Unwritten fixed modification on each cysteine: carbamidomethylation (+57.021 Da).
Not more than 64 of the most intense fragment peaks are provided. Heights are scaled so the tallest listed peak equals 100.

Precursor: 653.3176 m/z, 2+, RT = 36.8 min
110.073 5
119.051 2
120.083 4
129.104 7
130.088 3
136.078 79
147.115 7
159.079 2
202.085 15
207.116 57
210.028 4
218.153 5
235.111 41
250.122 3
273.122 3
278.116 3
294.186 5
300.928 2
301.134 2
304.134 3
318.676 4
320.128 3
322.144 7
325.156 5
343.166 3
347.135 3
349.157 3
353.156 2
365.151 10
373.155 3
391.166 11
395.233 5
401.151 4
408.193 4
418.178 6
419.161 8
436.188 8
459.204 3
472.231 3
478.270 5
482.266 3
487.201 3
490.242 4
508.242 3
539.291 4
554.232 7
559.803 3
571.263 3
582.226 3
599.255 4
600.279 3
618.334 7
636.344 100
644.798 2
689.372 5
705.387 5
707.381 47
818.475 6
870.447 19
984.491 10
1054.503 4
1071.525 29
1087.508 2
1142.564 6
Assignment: YASNYAPGSTFK, 0.99
Modifications: none
Formula: C60H84N14O19
Mass error: +13.0 ppm
Explained intensity: 84%
Cleavages seen: 11 of 11
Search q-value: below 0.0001
Order not shown by the fragments: none
Fragment ions:
110.073 5 none
119.051 2 none
120.083 4 immonium F
129.104 7 y1-H2O
130.088 3 y1-NH3
136.078 79 immonium Y
147.115 7 y1
159.079 2 AS internal
202.085 15 SN internal
207.116 57 a2
210.028 4 none
218.153 5 none
235.111 41 b2
250.122 3 NY-CO internal
273.122 3 ASN internal
278.116 3 NY internal
294.186 5 y2
300.928 2 none
301.134 2 none
304.134 3 b3-H2O
318.676 4 y6 2+
320.128 3 none
322.144 7 b3
325.156 5 none
343.166 3 PGST internal
347.135 3 none
349.157 3 NYA internal
353.156 2 none
365.151 10 SNY internal
373.155 3 none
391.166 11 none
395.233 5 y3
401.151 4 none
408.193 4 a4
418.178 6 b4-H2O
419.161 8 b4-NH3
436.188 8 b4
459.204 3 none
472.231 3 none
478.270 5 none
482.266 3 y4
487.201 3 none
490.242 4 none
508.242 3 none
539.291 4 y5
554.232 7 none
559.803 3 none
571.263 3 none
582.226 3 b5-NH3
599.255 4 b5
600.279 3 none
618.334 7 y6-H2O
636.344 100 y6
644.798 2 precursor-NH3 2+
689.372 5 y7-H2O
705.387 5 none
707.381 47 y7
818.475 6 none
870.447 19 y8
984.491 10 y9
1054.503 4 y10-NH3
1071.525 29 y10
1087.508 2 none
1142.564 6 y11

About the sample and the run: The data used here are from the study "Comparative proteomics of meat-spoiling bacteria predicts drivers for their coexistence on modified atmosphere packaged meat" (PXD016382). Conditions of this sample: material: bacterial cells; medium: meat simulation medium; time: exponential growth phase. Cleavage enzyme: trypsin. Spectra were recorded on Q Exactive HF-X using HCD fragmentation.